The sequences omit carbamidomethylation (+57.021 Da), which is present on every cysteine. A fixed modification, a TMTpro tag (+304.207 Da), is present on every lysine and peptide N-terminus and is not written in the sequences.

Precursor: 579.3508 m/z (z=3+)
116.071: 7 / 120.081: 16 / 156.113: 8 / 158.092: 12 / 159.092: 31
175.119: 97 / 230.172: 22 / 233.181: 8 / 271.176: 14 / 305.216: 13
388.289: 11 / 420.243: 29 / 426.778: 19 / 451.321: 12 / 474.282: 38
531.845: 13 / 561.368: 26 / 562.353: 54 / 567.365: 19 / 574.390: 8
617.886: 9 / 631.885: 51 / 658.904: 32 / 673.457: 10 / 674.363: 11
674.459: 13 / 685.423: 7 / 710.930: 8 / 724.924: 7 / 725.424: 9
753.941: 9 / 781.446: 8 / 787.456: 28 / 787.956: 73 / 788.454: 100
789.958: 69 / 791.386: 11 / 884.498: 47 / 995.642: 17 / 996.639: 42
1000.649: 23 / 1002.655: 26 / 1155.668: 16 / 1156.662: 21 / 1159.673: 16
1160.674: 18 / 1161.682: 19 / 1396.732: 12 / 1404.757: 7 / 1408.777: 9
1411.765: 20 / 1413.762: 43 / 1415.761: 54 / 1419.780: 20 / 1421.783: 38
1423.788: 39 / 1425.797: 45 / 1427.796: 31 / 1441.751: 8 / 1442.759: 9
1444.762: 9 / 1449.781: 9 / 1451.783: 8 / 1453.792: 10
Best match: DKPLAEWLR [secure, 99%]
PTMs: only the fixed ones
Monoisotopic mass: 1735.0278 Da
Precursor mass error: +1.6 ppm
Backbone bonds with an ion: 8 of 8
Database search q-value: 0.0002
From protein: Phosphatidylinositol 4-phosphate 3-kinase C2 domain-containing subunit alpha (PIK3C2A, O00443)
Protein positions: 1208-1216
Taxon: Homo sapiens
Peak annotations:
175.12	y1
631.89	b6++
884.50	y7
474.28	y3
658.90	y8++
159.09	imm. W
420.24	b1
787.46	y6
567.37	b5++
426.78	b2++
271.18	y2-NH3
305.22	whole tag
531.85	b4++
158.09	y1-NH3
674.36	y5
725.42	b7++ isotope
724.92	b7++

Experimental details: The sample comes from Homo sapiens. The sample: material: cells. Digest: trypsin. Fragmentation was done with HCD.